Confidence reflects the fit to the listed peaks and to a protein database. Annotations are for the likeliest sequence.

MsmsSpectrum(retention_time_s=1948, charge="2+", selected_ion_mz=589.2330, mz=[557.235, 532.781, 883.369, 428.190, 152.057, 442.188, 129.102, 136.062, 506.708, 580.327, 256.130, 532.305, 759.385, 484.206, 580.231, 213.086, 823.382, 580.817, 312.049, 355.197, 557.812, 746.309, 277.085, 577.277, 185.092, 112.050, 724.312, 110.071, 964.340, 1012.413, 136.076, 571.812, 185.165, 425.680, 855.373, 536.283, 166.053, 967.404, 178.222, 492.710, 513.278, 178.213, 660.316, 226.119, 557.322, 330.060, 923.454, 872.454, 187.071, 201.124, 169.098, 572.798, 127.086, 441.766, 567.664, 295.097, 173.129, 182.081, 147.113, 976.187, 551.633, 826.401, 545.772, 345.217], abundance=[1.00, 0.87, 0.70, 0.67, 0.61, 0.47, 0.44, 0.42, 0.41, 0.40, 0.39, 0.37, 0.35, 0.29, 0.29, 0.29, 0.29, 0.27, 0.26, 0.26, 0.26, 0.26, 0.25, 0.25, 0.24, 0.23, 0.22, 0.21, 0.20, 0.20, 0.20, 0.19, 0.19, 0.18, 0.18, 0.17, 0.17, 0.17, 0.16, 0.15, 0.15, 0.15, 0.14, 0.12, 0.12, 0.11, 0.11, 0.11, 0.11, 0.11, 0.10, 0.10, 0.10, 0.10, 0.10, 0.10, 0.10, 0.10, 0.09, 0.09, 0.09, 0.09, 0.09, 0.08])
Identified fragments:
166.053 y1+ +M(ox)
295.097 y2+ +E
425.680 y6++
213.086 b2+ +(pyro)-QT
746.309 b6+
883.369 b7+ +H
442.188 b7++
1012.413 b8+ +E
506.708 b8++
277.085 y2-H2O+
185.092 a2+
855.373 a7+
557.235 p-CH4SO++
580.231 p-H2O++
110.071 H immonium
First choice: (pyro)-QTDDRFHEM(ox) 99%
Mods: cyclisation to pyroglutamate on the N-terminus and oxidation on M9
Elemental formula: C48H68N14O19S
Mass error: +0.7 ppm
Bond coverage: 5 of 8
Taxon: Homo sapiens
Measured neutral mass: 1176.451 Da
Order not shown by the fragments: Q1-T2, D4-F6

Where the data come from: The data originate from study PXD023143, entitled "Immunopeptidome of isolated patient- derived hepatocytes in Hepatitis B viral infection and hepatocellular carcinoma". Organism(s): Homo sapiens. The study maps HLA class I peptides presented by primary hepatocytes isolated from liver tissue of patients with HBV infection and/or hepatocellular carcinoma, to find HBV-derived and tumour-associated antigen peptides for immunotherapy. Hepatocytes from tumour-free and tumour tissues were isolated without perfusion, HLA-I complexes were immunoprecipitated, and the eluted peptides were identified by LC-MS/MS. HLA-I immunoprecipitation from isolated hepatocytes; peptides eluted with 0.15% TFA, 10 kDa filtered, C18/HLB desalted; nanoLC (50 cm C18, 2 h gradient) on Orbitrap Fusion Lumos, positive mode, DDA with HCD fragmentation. The sample: extract: HLA-I bound peptides (immunoprecipitation). The workflow contained no protease digestion step. Tandem mass spectra were obtained on Orbitrap Fusion Lumos by means of HCD fragmentation.